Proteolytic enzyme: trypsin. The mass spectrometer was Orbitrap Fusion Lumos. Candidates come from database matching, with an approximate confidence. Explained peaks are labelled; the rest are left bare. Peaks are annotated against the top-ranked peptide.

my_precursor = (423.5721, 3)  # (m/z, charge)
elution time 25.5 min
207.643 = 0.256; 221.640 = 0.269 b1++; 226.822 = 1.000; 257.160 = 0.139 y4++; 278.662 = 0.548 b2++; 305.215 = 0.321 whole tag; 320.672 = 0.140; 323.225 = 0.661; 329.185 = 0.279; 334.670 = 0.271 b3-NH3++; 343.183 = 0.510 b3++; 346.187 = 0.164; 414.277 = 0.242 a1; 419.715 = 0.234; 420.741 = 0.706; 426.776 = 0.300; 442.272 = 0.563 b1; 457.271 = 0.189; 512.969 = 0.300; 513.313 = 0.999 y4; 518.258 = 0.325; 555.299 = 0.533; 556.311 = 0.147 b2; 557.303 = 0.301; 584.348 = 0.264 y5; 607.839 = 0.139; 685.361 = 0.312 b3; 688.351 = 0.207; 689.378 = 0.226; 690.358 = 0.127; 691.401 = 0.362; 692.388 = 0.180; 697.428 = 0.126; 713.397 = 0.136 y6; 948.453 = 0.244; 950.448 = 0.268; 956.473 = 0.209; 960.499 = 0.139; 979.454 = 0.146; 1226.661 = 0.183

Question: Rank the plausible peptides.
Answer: [TMTpro]-HNQ[Deamidated]APIQR
Confidence in the match: highly likely, 90%